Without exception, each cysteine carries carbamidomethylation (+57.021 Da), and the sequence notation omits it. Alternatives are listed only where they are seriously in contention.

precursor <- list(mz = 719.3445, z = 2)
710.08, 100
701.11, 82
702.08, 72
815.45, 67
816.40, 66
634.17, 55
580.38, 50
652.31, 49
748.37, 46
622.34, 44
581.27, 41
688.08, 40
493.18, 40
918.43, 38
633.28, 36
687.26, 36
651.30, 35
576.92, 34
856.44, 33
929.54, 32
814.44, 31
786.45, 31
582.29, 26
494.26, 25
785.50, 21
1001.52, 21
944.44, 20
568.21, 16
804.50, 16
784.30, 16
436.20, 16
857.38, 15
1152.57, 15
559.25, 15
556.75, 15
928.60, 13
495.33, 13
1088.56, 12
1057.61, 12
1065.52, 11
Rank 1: TALSM(+15.99)GLNGTM(+15.99)GPR (0.99)
Modified residues: oxidation on M5 and oxidation on M11
Molecular formula: C57H100N18O21S2
Calculated monoisotopic mass: 1436.6752 Da
Source protein: Ataxin-7-like protein 2 (ATXN7L2, Q5T6C5)
Protein positions: 607-620
Organism: Homo sapiens
Observed mass: 1436.674 Da
Peak labels: 559.25 [b6-H2O+ or y5-H2O+] | 633.28 [y12++] | 634.17 [y6+] | 710.08 [p-H2O++] | 748.37 [y7+] | 804.50 [b8+] | 918.43 [y9+] | 944.44 [b10-H2O+] | 1065.52 [y10+] | 1152.57 [y11+]

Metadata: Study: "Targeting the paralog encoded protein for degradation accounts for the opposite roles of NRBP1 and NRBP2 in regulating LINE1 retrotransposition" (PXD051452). The sample material stems from Homo sapiens. Sample conditions: strain: MCF-7; material: cells; extract: immunoprecipitate, in-gel trypsin digest. The enzyme used for digestion was trypsin. Fragments were measured at unit resolution, so match them within 0.5 m/z.